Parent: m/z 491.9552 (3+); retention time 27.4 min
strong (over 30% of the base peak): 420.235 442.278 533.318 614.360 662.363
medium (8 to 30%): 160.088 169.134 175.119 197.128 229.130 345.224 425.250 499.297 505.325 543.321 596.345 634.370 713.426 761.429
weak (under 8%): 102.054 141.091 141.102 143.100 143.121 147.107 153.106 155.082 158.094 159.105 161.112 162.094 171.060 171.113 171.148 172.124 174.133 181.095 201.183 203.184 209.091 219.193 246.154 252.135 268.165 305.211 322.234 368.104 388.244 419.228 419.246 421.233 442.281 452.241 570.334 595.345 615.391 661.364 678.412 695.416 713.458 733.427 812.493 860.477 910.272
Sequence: (+304.21)-DLEVVATPVAR (99%)
Modifications: an iTRAQ 8-plex tag on the N-terminus; Chemical formula: C58[13C]7H112N17[15N]O20; Calculated mass: 1472.8505 Da; Error: -4.6 ppm; Share of listed intensity explained: 75%; Precursor neutral mass: 1472.844 Da
Ions assigned: [(102.054, "imm(E)"), (158.094, "y1-NH3"), (169.134, "int(PV-CO)"), (171.113, "int(VA)"), (175.119, "y1"), (197.128, "int(PV)"), (229.130, "y2-NH3"), (246.154, "y2"), (268.165, "int(PVA)"), (305.211, "tag ion"), (345.224, "y3"), (420.235, "b1"), (425.250, "y4-NH3"), (442.278, "y4"), (505.325, "a2"), (533.318, "b2"), (543.321, "y5"), (596.345, "y6-H2O"), (614.360, "y6"), (634.370, "a3"), (662.363, "b3"), (695.416, "y7-H2O"), (713.426, "y7"), (761.429, "b4"), (812.493, "y8")]

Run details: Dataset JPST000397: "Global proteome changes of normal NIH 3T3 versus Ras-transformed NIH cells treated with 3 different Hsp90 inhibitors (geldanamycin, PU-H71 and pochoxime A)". This one is from Mus musculus. Experimental condition: material: cultured fibroblast cells; time: 24 h treatment; medium: DMEM with 10% fetal bovine serum; mixed in run: normal NIH-3T3 and Ras-transformed NIH-3T3 cells treated with vehicle (DMSO), geldanamycin, PU-H71 or pochoxime A. Digested with trypsin. The mass spectrometer was TripleTOF 5600.